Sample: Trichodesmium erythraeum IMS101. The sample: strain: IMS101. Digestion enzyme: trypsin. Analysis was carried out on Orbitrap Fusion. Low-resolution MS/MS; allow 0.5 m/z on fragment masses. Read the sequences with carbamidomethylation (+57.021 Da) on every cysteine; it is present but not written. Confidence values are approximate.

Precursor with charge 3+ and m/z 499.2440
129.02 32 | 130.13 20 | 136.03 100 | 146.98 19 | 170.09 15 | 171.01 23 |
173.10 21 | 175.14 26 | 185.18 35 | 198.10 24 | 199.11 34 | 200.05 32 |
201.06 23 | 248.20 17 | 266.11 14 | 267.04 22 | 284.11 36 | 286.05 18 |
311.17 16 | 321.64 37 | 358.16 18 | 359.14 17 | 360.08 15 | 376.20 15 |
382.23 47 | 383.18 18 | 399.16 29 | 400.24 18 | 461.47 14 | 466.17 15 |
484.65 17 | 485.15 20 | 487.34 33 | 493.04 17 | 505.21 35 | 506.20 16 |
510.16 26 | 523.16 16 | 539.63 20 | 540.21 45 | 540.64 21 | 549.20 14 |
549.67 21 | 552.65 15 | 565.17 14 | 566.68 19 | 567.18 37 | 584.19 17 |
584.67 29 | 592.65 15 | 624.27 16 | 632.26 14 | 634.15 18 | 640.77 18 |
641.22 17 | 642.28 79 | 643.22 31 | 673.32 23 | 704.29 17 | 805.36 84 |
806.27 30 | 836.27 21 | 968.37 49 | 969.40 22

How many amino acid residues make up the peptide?
Residue count: 12.

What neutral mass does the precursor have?
That works out to 1494.710 Da: (m/z − 1.00728) × 3.

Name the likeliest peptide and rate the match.
QSIAQYYHEQTK (confidence 0.99)

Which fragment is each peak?
146.98 (y(1)), 248.20 (y(2)), 376.20 (y(3)), 505.21 (y(4)), 642.28 (y(5)), 321.64 (y(5)²⁺), 805.36 (y(6)), 968.37 (y(7)), 485.15 (y(7)²⁺), 549.20 (y(8)²⁺), 584.67 (y(9)²⁺), 640.77 (y(10)²⁺), 129.02 (y(1)-H2O), 358.16 (y(3)-H2O), 624.27 (y(5)-H2O), 198.10 (b(2)-H2O), 311.17 (b(3)-H2O), 382.23 (b(4)-H2O), 510.16 (b(5)-H2O), 136.03 (imm(Y)), 506.20 (y(4)+i), 643.22 (y(5)+i), 806.27 (y(6)+i), 969.40 (y(7)+i)

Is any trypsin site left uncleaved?
It has none.

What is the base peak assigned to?
Identity of m/z 136.03: imm(Y) - the immonium ion of tyrosine.